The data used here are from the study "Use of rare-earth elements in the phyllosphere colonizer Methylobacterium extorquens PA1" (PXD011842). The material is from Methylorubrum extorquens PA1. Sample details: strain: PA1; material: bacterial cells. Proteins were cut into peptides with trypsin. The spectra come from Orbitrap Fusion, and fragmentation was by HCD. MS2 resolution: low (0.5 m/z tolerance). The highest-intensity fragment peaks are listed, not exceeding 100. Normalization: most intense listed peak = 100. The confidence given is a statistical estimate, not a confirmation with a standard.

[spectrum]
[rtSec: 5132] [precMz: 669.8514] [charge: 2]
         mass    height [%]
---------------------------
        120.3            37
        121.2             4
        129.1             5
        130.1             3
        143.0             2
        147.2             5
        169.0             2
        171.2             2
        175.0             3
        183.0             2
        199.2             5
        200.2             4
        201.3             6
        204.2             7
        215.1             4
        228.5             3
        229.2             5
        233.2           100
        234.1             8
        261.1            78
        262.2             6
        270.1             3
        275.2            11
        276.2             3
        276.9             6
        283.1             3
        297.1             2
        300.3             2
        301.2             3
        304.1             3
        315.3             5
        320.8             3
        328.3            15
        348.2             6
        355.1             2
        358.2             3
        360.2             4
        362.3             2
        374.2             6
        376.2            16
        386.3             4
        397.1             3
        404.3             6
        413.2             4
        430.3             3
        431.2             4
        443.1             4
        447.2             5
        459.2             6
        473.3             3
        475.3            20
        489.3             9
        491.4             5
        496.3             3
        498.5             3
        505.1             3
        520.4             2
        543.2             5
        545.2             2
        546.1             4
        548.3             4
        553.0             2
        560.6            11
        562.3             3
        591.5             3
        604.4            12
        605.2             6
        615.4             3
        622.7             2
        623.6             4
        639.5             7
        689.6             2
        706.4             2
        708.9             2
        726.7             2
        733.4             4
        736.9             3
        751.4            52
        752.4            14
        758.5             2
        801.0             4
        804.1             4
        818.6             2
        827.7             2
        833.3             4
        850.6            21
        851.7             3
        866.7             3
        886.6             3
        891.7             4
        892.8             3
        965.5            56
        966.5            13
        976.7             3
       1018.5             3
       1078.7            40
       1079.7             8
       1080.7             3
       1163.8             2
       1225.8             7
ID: LFIDVFEAEAGK
Certainty: very high
Elemental formula: C63H95N13O19
Monoisotopic mass: 1337.6867 Da
Precursor mass error: +1.1 ppm
Matched intensity: 65%
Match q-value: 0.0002
Taxon: Methylorubrum extorquens
Precursor neutral mass: 1337.688 Da
Order not fixed by the main ion series: L1-F2
Labelled peaks: y1 = 147.2; y2 = 204.2; y3 = 275.2; y4 = 404.3; y5 = 475.3; y6 = 604.4; y7 = 751.4; y7(2+) = 376.2; y8 = 850.6; y9 = 965.5; y10 = 1078.7; b2 = 261.1; b3 = 374.2; b4 = 489.3; y4-H2O = 386.3; y7-H2O = 733.4; a2 = 233.2; imm(F) = 120.3; y6 iso1 = 605.2; y7 iso1 = 752.4; y8 iso1 = 851.7; y9 iso1 = 966.5; y10 iso1 = 1079.7